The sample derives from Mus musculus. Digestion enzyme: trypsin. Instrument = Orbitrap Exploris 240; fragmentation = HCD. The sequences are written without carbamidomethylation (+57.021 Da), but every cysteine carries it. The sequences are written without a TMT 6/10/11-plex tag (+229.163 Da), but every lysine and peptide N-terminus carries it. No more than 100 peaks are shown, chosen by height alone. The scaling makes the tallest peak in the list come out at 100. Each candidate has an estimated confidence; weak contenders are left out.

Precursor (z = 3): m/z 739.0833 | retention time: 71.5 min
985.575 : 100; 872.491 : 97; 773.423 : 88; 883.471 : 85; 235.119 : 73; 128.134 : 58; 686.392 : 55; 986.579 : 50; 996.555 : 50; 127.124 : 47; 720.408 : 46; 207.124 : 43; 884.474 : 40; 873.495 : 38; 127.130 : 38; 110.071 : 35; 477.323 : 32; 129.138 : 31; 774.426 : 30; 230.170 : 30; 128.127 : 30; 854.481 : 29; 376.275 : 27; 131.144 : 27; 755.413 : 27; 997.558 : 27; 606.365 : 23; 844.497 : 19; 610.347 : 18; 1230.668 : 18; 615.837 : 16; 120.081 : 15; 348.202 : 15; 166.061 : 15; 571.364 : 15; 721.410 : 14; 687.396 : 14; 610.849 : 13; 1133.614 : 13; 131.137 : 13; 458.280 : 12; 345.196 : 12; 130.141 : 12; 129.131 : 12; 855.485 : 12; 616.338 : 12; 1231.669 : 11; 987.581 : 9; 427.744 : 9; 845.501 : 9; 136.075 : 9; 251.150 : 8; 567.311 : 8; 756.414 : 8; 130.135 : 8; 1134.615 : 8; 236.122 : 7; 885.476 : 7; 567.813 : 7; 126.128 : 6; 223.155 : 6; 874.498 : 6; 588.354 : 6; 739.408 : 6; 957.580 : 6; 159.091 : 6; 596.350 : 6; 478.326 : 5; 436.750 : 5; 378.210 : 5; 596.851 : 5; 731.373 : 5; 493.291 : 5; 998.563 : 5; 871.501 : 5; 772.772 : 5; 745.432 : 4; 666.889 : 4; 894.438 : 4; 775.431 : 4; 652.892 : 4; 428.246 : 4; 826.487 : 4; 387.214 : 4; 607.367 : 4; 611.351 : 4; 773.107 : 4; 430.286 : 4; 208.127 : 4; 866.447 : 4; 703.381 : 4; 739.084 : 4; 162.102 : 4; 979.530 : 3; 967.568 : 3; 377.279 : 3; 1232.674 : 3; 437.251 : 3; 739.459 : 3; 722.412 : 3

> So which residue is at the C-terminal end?
Lysine, i.e. K.

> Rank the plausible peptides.
1. DLLDSVLPHLYNETK (prob. 99%)

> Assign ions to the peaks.
- immonium H, 110.071
- reporter ion, 126.128
- reporter ion, 127.124
- reporter ion, 127.130
- reporter ion, 128.127
- reporter ion, 128.134
- reporter ion, 129.131
- reporter ion, 129.138
- reporter ion, 130.135
- reporter ion, 130.141
- reporter ion, 131.137
- reporter ion, 131.144
- immonium Y, 136.075
- internal PH-CO, 207.124
- internal PH-CO+i, 208.127
- internal HL-CO, 223.155
- tag ion, 230.170
- internal PH, 235.119
- internal PH+i, 236.122
- internal HL, 251.150
- b1, 345.196
- internal LPH, 348.202
- y1, 376.275
- y1+i, 377.279
- a2, 430.286
- b2, 458.280
- y2, 477.323
- y2+i, 478.326
- y7^2, 567.311
- y7^2+i, 567.813
- b3, 571.364
- y3-H2O, 588.354
- y3, 606.365
- y3+i, 607.367
- b9^2, 610.347
- b9^2+i, 610.849
- b9^2+2i, 611.351
- y8^2, 615.837
- y8^2+i, 616.338
- b10^2, 666.889
- b4, 686.392
- b4+i, 687.396
- y4-NH3, 703.381
- y4, 720.408
- y4+i, 721.410
- y4+2i, 722.412
- parent^3, 739.084
- a5, 745.432
- b5-H2O, 755.413
- b5-H2O+i, 756.414
- b5, 773.423
- b5+i, 774.426
- b5+2i, 775.431
- a6, 844.497
- a6+i, 845.501
- b6-H2O, 854.481
- b6-H2O+i, 855.485
- y5-NH3, 866.447
- b6, 872.491
- b6+i, 873.495
- b6+2i, 874.498
- y5, 883.471
- y5+i, 884.474
- y5+2i, 885.476
- a7, 957.580
- b7-H2O, 967.568
- y6-NH3, 979.530
- b7, 985.575
- b7+i, 986.579
- b7+2i, 987.581
- y6, 996.555
- y6+i, 997.558
- y6+2i, 998.563
- y7, 1133.614
- y7+i, 1134.615
- y8, 1230.668
- y8+i, 1231.669
- y8+2i, 1232.674